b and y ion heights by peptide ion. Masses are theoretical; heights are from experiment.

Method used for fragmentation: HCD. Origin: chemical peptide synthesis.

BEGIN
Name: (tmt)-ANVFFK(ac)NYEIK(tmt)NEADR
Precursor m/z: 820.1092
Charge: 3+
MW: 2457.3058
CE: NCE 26
'175.119': 68 y1;
'301.207': 19 b1;
'361.183': 20 y3;
'415.250': 14 b2;
'489.784': 11 b6++;
'514.319': 16 b3;
'537.809': 26 y7++;
'628.337': 10 b8++;
'661.387': 19 b4;
'683.862': 14 y9++;
'740.883': 11 y10++;
'808.456': 21 b5;
'825.936': 10 y11++;
'899.470': 8 y12++;
'928.030': 19 b11++;
'973.004': 21 y13++;
'978.561': 7 b6;
'1049.572': 25 b13++;
'1079.560': 11 y15++;
'1142.604': 100 b15++
END

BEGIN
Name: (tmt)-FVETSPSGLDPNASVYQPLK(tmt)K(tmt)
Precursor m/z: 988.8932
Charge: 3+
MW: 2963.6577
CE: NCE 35
'367.270': 2 y2++;
'376.276': 18 y1;
'377.239': 24 b1;
'472.339': 29 y4++;
'476.307': 23 b2;
'536.368': 7 y5++;
'605.350': 31 b3;
'617.900': 14 y6++;
'667.434': 5 y7++;
'706.397': 31 b4;
'710.950': 6 y8++;
'733.534': 15 y2;
'746.469': 5 y9++;
'793.429': 54 b5;
'803.490': 1 y10++;
'846.618': 7 y3;
'852.016': 36 y11++;
'909.530': 3 y12++;
'943.670': 100 y4;
'977.514': 10 b7;
'994.583': 1 y14++;
'1034.536': 19 b8;
'1071.729': 14 y5;
'1086.625': 5 y16++;
'1147.620': 19 b9;
'1234.792': 29 y6;
'1262.647': 86 b10;
'1295.202': 1 b20++;
'1333.861': 8 y7;
'1359.699': 1 b11;
'1420.893': 11 y8;
'1473.742': 4 b12;
'1491.930': 4 y9;
'1605.973': 2 y10;
'1631.811': 2 b14;
'1703.026': 8 y11;
'1730.880': 1 b15
END

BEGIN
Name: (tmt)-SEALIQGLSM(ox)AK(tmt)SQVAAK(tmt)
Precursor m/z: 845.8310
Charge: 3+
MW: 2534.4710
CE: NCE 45
'317.202': 18 b1;
'376.276': 35 y1;
'446.245': 60 b2;
'447.313': 21 y2;
'517.282': 97 b3;
'518.350': 26 y3;
'595.387': 4 y7++;
'617.418': 13 y4;
'630.366': 100 b4;
'630.906': 5 y8++;
'743.450': 39 b5;
'745.477': 8 y5;
'804.481': 2 y11++;
'832.509': 16 y6;
'871.509': 22 b6;
'928.530': 22 b7;
'1041.614': 8 b8;
'1128.646': 4 b9;
'1189.767': 2 y7;
'1260.804': 2 y8
END

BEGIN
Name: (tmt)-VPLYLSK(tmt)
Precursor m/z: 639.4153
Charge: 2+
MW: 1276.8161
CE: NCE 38
'329.239': 100 b1;
'376.276': 15 y1;
'426.291': 2 b2;
'463.308': 28 y2;
'475.300': 3 y6++;
'539.375': 4 b3;
'576.392': 17 y3;
'702.439': 4 b4;
'739.455': 16 y4;
'815.523': 2 b5;
'852.539': 4 y5;
'949.592': 55 y6
END

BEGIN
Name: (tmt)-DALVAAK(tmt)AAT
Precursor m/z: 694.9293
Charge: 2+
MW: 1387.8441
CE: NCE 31
'345.197': 39 b1;
'416.234': 34 b2;
'522.834': 3 y9++;
'529.318': 53 b3;
'564.363': 53 b7++;
'599.882': 63 b8++;
'619.398': 13 y4;
'628.387': 44 b4;
'635.400': 100 b9++;
'690.435': 20 y5;
'699.424': 26 b5;
'761.472': 39 y6;
'770.461': 12 b6;
'860.540': 21 y7;
'973.624': 12 y8;
'1044.661': 12 y9
END

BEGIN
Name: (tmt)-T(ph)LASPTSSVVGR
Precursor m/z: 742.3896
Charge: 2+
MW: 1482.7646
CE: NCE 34
'175.119': 68 y1;
'232.140': 20 y2;
'331.209': 36 y3;
'401.725': 9 y8++;
'411.184': 77 b1;
'430.277': 11 y4;
'445.241': 3 y9++;
'517.309': 13 y5;
'524.268': 14 b2;
'595.305': 32 b3;
'604.341': 14 y6;
'682.337': 15 b4;
'705.389': 10 y7;
'779.390': 2 b5;
'802.442': 100 y8;
'880.438': 3 b6;
'889.474': 74 y9;
'960.511': 83 y10;
'1054.502': 2 b8;
'1073.595': 85 y11;
'1309.660': 3 b11
END

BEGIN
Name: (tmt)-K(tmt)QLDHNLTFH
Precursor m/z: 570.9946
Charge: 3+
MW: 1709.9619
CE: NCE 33
'156.077': 100 y1;
'294.218': 3 b1++;
'303.145': 14 y2;
'358.247': 2 b2++;
'404.193': 4 y3;
'414.789': 3 b3++;
'472.302': 30 b4++;
'517.277': 1 y4;
'540.832': 19 b5++;
'587.428': 2 b1;
'597.853': 40 b6++;
'654.395': 16 b7++;
'704.919': 9 b8++;
'768.379': 2 y6;
'778.453': 12 b9++;
'943.598': 5 b4;
'1080.657': 1 b5
END

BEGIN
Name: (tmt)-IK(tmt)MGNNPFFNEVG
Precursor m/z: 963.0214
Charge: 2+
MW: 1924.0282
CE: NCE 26
'343.254': 5 b1;
'418.193': 2 y4;
'558.834': 15 b6++;
'607.360': 6 b7++;
'680.894': 25 b8++;
'700.512': 5 b2;
'754.428': 36 b9++;
'809.383': 10 y7;
'811.450': 30 b10++;
'831.553': 2 b3;
'875.971': 100 b11++;
'923.426': 1 y8;
'925.505': 63 b12++;
'1002.617': 4 b5;
'1116.660': 14 b6;
'1360.781': 2 b8;
'1507.850': 2 b9
END

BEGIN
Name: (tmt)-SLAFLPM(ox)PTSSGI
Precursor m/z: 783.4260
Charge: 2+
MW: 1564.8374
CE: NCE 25
'189.123': 4 y2;
'276.155': 3 y3;
'363.187': 6 y4;
'430.286': 2 b2;
'501.323': 6 b3;
'561.288': 49 y6;
'648.392': 20 b4;
'708.323': 2 y7;
'761.476': 100 b5;
'805.376': 32 y8;
'858.529': 2 b6;
'918.460': 4 y9;
'1005.564': 53 b7;
'1203.665': 5 b9;
'1290.697': 1 b10
END

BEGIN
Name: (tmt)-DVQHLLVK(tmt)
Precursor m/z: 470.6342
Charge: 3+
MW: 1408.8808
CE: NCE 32
'345.197': 6 b1;
'355.195': 100 b4++;
'376.276': 37 y1;
'411.737': 34 b5++;
'419.789': 5 y5++;
'444.266': 11 b2;
'468.279': 9 b6++;
'475.344': 61 y2;
'517.813': 1 b7++;
'572.324': 94 b3;
'588.428': 82 y3;
'701.512': 22 y4;
'709.383': 25 b4;
'822.467': 1 b5;
'838.571': 1 y5
END

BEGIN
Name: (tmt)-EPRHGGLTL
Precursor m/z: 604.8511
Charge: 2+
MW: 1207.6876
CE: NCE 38
'132.102': 5 y1;
'233.150': 17 y2;
'359.213': 82 b1;
'375.216': 8 b4++;
'403.727': 6 b5++;
'432.238': 15 b6++;
'488.780': 20 b7++;
'539.304': 31 b8++;
'597.336': 22 y6;
'612.367': 12 b3;
'806.447': 3 b5;
'850.489': 100 y8;
'863.469': 3 b6;
'976.553': 2 b7
END

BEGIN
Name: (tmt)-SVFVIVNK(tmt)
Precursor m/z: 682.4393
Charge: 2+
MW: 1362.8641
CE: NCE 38
'317.202': 72 b1;
'376.276': 75 y1;
'416.271': 65 b2;
'490.319': 63 y2;
'563.339': 87 b3;
'589.387': 71 y3;
'662.407': 100 b4;
'702.471': 68 y4;
'775.492': 64 b5;
'801.540': 29 y5;
'874.560': 28 b6;
'948.608': 34 y6;
'988.603': 12 b7;
'1047.676': 11 y7
END

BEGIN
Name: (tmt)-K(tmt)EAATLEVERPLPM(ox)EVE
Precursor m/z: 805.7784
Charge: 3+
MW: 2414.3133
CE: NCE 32
'148.060': 33 y1;
'247.129': 26 y2;
'294.218': 9 b1++;
'358.739': 34 b2++;
'394.258': 35 b3++;
'429.776': 39 b4++;
'480.300': 64 b5++;
'536.842': 51 b6++;
'601.363': 100 b7++;
'620.260': 19 y5;
'650.897': 32 b8++;
'715.419': 31 b9++;
'793.469': 34 b10++;
'841.996': 5 b11++;
'858.545': 7 b4;
'898.538': 54 b12++;
'1020.582': 7 b14++;
'1085.103': 13 b15++;
'1201.719': 5 b7;
'1214.609': 5 y10;
'1343.651': 6 y11;
'1456.735': 6 y12
END

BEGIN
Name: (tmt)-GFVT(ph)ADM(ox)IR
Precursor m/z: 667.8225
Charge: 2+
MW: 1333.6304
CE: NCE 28
'175.119': 69 y1;
'287.192': 18 b1;
'288.203': 17 y2;
'434.260': 28 b2;
'435.238': 84 y3;
'533.328': 42 b3;
'550.265': 14 y4;
'621.302': 100 y5;
'900.407': 29 b6;
'901.385': 9 y7
END